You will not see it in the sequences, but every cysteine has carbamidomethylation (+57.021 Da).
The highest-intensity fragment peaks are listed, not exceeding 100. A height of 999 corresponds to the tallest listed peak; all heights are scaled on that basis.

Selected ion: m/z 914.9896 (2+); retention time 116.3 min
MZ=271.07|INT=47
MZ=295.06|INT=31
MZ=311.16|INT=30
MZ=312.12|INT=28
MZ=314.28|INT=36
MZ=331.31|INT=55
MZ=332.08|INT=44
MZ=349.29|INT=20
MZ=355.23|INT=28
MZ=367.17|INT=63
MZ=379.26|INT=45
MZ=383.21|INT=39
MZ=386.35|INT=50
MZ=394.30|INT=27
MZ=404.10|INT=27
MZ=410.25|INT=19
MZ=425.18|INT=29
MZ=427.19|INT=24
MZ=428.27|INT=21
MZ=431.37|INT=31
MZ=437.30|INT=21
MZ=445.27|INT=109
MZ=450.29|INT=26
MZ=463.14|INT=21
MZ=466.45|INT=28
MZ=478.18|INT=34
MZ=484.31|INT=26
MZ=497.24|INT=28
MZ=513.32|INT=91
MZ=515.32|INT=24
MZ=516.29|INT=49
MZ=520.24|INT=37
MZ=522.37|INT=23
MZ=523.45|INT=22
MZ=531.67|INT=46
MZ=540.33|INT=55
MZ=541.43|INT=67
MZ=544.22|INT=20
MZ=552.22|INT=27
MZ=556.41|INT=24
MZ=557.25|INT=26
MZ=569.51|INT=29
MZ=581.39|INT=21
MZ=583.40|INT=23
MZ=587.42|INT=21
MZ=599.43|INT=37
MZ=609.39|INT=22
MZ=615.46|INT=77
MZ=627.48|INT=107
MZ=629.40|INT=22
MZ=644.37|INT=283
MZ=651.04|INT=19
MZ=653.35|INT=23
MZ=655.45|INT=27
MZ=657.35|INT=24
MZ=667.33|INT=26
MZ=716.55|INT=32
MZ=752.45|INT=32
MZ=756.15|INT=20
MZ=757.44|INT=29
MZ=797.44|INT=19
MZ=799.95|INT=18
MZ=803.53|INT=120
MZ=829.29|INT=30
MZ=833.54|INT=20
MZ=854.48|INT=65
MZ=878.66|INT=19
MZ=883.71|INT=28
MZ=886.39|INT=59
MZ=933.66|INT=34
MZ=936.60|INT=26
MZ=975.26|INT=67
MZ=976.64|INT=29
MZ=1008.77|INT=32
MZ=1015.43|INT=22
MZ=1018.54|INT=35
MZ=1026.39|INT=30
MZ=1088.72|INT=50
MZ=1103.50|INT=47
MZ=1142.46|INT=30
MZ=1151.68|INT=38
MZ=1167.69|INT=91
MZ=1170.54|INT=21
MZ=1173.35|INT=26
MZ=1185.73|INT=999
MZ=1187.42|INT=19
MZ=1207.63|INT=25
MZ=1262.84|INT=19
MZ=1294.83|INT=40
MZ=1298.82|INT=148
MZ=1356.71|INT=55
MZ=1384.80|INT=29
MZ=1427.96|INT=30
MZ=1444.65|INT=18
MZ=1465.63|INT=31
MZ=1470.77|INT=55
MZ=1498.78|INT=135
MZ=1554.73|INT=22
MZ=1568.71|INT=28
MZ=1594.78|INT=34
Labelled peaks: y3 = 331.31, y4 = 445.27, b5-H2O = 513.32, y6 = 615.46, b6-NH3 = 627.48, b6 = 644.37, y7 = 716.55, y8 = 803.53, b8 = 854.48, y11 = 1088.72, y12-H2O = 1167.69, y12 = 1185.73, y13 = 1298.82, b14 = 1384.80, b15 = 1498.78
Top candidate: AMEAQLPLATSTAVNPSK
P(correct): 0.90
Modified residues: none
Monoisotopic mass: 1827.9400 Da
Precursor mass error: +13.4 ppm
Matched intensity: 48%
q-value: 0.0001
Protein: Hypothetical_protein_conserved (CGC20_6420, A0A3S7X3W3)
Protein's organism: Leishmania donovani
Observed mass: 1827.965 Da

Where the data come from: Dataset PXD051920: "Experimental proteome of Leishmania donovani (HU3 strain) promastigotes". The material is from Leishmania donovani. Sample conditions: strain: HU3; material: promastigote cells; time: mid-logarithmic growth phase; medium: RPMI with 10% fetal bovine serum and hemin. Protease used: trypsin. Mass spectrometer used: LTQ Orbitrap Velos. Expect fragment mass errors of up to 0.5 m/z.